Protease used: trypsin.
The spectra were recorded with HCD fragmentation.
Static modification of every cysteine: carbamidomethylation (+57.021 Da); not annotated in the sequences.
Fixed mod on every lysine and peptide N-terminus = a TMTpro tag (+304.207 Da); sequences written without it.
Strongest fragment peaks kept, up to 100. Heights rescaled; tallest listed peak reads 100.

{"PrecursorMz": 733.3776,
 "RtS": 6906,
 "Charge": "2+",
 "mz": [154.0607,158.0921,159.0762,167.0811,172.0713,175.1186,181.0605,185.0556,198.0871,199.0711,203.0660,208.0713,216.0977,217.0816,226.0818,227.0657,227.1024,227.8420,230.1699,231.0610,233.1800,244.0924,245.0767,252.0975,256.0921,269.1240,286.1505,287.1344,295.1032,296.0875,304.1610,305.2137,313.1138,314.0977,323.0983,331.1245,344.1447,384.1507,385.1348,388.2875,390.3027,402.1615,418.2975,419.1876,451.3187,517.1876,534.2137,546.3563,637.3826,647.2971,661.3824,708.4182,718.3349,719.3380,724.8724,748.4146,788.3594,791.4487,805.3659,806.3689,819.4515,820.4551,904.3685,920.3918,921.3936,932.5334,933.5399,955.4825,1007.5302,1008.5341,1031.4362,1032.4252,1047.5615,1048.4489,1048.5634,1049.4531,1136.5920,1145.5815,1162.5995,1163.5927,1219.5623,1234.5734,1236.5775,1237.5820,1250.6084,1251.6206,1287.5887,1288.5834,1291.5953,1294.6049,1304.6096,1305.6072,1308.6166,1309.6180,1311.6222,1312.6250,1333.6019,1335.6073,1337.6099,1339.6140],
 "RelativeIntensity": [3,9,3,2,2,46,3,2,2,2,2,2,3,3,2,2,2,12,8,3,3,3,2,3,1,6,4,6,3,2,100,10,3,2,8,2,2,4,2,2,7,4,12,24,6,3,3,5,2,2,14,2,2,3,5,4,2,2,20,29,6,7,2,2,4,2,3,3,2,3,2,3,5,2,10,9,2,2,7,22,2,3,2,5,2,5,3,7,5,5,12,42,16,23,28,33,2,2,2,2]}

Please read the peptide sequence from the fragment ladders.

The neutral mass of the precursor (m/z 733.3776, 2+) is 1464.741 Da.

Here is the y series, read from the C-terminus and starting from water plus a proton (19.018):
y1 175.1186: +156.1008 = R
y2 304.1610: +129.0424 = E
y3 419.1876: +115.0266 = D
y4 534.2137: +115.0261 = D
y5 647.2971: +113.0834 = L/I
y6 718.3349: +71.0378 = A
y7 805.3659: +87.0310 = S
y8 920.3918: +115.0259 = D
y9 1048.4489: +128.0571 = Q
Delta mass, final y ion to intact peptide (MH+): 417.30 = L/I with the terminal +304.21

From a start of one proton (1.007), the b ions read from the N-terminal end:
b1 418.2975: +417.2902 = L/I with the terminal +304.21
b2 546.3563: +128.0588 = Q
b3 661.3824: +115.0261 = D
b4 748.4146: +87.0322 = S
b5 819.4515: +71.0369 = A
b6 932.5334: +113.0819 = L/I
b7 1047.5615: +115.0281 = D
Taking water and the last b ion from MH+ leaves 400.18 = a gap of unknown composition

Matched to LQDSALDDER, 1464.738 Da calc. The ladders do not distinguish L from I.

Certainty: 99%
Explained peaks: 175.1186 y_1 | 304.1610 y_2 | 419.1876 y_3 | 534.2137 y_4 | 647.2971 y_5 | 718.3349 y_6 | 805.3659 y_7 | 920.3918 y_8 | 1048.4489 y_9 | 418.2975 b_1 | 546.3563 b_2 | 661.3824 b_3 | 748.4146 b_4 | 819.4515 b_5 | 932.5334 b_6 | 1047.5615 b_7 | 158.0921 y_1-NH3 | 286.1505 y_2-H2O | 287.1344 y_2-NH3 | 402.1615 y_3-NH3 | 517.1876 y_4-NH3 | 390.3027 a_1 | 159.0762 int. SA | 185.0556 int. DS-H2O | 203.0660 int. DS | 216.0977 int. QD-CO | 217.0816 int. DE-CO | 227.0657 int. DE-H2O | 231.0610 int. DD | 244.0924 int. QD | 245.0767 int. DE | 313.1138 int. QDS-H2O | 331.1245 int. QDS | 344.1447 int. LDD | 305.2137 intact tag | 820.4551 b_5 isotope